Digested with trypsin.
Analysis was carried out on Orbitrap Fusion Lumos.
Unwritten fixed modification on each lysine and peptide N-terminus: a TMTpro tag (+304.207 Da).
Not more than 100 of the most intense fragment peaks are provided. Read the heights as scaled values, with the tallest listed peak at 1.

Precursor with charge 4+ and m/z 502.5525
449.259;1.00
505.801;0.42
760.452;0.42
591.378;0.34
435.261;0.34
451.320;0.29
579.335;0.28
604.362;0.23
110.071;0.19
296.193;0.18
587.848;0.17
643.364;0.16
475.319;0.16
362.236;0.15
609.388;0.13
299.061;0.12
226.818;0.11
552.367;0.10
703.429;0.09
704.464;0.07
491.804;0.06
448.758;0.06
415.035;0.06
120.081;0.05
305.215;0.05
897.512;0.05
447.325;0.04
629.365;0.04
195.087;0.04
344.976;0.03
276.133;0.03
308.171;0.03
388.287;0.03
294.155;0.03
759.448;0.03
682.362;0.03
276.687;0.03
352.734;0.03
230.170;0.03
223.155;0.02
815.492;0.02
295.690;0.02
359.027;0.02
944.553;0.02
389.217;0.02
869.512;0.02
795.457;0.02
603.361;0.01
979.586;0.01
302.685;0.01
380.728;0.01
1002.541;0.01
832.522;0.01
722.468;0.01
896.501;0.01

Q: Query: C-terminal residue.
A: Lysine, symbol K.

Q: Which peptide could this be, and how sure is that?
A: GIEVGHIFQLGTK
Est. probability: 0.99

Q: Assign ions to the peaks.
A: 110.071 = imm. H, 120.081 = imm. F, 195.087 = int(GH), 276.133 = int(FQ), 276.687 = y2++, 294.155 = int(VGH), 296.193 = y3-H2O++, 305.215 = whole tag, 308.171 = int(GHI), 352.734 = y4-H2O++, 362.236 = b1, 389.217 = int(IFQ), 447.325 = a2, 449.259 = b6++, 451.320 = y1, 475.319 = b2, 505.801 = b7++, 552.367 = y2, 579.335 = b8++, 591.378 = y3-H2O, 604.362 = b3, 609.388 = y3, 643.364 = b9++, 703.429 = b4, 704.464 = y4-H2O, 722.468 = y4, 760.452 = b5, 832.522 = y5-H2O, 869.512 = a6, 897.512 = b6, 979.586 = y6-H2O

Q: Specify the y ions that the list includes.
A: y1, y2, y3 and y4.

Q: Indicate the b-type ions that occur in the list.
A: b1, b2, b3, b4, b5, b6, b7, b8 and b9.